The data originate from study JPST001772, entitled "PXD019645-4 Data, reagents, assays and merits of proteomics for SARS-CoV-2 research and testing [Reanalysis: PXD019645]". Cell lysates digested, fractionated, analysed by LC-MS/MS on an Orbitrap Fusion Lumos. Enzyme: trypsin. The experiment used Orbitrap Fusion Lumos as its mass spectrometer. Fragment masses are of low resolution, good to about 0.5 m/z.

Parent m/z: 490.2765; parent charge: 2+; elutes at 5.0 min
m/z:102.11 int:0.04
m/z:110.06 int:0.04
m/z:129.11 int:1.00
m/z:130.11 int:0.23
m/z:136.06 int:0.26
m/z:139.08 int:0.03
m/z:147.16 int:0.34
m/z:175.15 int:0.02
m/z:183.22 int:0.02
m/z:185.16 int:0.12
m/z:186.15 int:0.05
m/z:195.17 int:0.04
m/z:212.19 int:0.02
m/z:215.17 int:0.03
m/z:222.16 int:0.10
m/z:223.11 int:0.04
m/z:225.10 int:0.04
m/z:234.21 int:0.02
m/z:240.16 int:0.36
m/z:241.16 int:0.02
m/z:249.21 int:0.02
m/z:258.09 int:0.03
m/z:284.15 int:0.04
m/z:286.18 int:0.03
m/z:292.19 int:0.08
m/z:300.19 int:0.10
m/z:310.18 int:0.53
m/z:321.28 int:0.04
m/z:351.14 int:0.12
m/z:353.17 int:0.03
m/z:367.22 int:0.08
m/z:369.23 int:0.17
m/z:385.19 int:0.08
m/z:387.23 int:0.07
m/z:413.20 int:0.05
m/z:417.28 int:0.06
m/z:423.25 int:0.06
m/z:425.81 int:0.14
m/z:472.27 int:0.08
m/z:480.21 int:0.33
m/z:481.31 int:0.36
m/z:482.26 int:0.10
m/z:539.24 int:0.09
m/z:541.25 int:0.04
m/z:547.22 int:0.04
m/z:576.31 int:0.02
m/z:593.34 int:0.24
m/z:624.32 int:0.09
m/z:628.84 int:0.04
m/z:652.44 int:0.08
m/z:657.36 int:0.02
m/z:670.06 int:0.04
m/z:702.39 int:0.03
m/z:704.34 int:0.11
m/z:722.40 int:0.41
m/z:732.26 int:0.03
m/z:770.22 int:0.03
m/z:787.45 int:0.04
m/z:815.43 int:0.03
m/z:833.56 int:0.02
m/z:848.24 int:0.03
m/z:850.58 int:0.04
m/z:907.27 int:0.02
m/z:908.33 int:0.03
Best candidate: EKELGIYK [toss-up, 50%]; alternatively EKELGLYK [toss-up, 50%]
I/L variants: identical fragment masses.
Labelled peaks (first sequence):
ion	m/z
y1-H2O	129.11
y2	310.18
y6	722.40
b2-H2O	240.16
p-H2O^2	481.31
y1	147.16
y4	480.21
imm. Y	136.06
y5	593.34
b3-H2O	369.23
y7^2	425.81
y6-H2O	704.34
b5-H2O	539.24
b6-H2O	652.44
a4	472.27
y2-H2O	292.19
b3	387.23
y3	423.25
y7	850.58
a1	102.11
b2	258.09
b7-H2O	815.43
y5-NH3	576.31